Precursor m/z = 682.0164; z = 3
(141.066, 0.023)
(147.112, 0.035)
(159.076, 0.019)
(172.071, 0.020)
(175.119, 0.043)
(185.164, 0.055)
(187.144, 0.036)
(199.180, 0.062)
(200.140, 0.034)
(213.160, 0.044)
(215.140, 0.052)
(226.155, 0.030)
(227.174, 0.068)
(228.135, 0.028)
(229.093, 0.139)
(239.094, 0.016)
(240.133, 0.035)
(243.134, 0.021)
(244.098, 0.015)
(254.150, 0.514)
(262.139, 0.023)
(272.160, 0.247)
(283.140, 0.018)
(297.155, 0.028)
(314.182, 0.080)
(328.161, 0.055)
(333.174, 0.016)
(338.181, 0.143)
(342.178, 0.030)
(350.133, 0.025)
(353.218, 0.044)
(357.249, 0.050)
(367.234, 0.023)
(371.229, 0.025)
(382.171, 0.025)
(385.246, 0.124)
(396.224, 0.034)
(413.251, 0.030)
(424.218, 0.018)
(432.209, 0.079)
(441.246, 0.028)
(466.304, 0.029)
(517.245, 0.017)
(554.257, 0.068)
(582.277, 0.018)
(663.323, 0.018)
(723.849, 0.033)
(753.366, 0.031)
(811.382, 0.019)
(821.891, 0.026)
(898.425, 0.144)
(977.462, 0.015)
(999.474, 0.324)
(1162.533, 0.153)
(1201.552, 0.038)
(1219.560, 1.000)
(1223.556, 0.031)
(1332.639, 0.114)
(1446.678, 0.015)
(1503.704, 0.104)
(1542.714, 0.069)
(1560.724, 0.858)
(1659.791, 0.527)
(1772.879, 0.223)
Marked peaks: 175.119 y1 +R | 338.181 y2 +Y | 554.257 y4 +SE | 898.425 y7 +SEK | 999.474 y8 +T | 1162.533 y9 +Y | 1219.560 y10 +G | 1332.639 y11 +I | 1446.678 y12 +N | 723.849 y12 2+ | 1503.704 y13 +G | 1560.724 y14 +G | 1659.791 y15 +V | 1772.879 y16 +L | 159.076 b2 +GT | 272.160 b3 +I | 385.246 b4 +L | 1201.552 y10-H2O | 1542.714 y14-H2O | 821.891 y15-NH3 2+ | 141.066 b2-H2O | 254.150 b3-H2O | 367.234 b4-H2O | 466.304 b5-H2O | 357.249 a4 | 172.071 GN internal | 185.164 LV-CO internal | 187.144 TI-CO internal | 199.180 IL-CO internal | 200.140 NI-CO internal | 213.160 LV internal | 215.140 TI internal | 227.174 IL internal | 228.135 NI internal | 229.093 GGN internal | 328.161 VGGN internal | 342.178 GGNI internal | 432.209 SEKS internal
Proposed peptide: GTILVGGNIGYTSEKSEYR
Match probability: 99%
Formula: C89H142N24O31; Precursor error: +0.0 ppm; Intensity explained: 89%; Backbone bonds with an ion: 14 of 18; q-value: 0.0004; Taxon: Flavobacterium johnsoniae; Observed mass: 2043.027 Da; Residues the ladder does not order: G1-T2, S13-K15, S16-E17

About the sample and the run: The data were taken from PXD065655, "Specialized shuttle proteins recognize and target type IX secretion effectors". The sample was prepared from Flavobacterium johnsoniae. The sample: strain: CJ1827 (streptomycin-resistant derivative of ATCC 17061); material: cell lysate; medium: Casitone Yeast Extract (CYE); extract: anti-GFP co-immunoprecipitation after DSSO cross-linking. Protease: trypsin. Acquisition was done on Q Exactive Plus. Processing: isotope clusters collapsed and converted to charge 1; other peaks left as measured.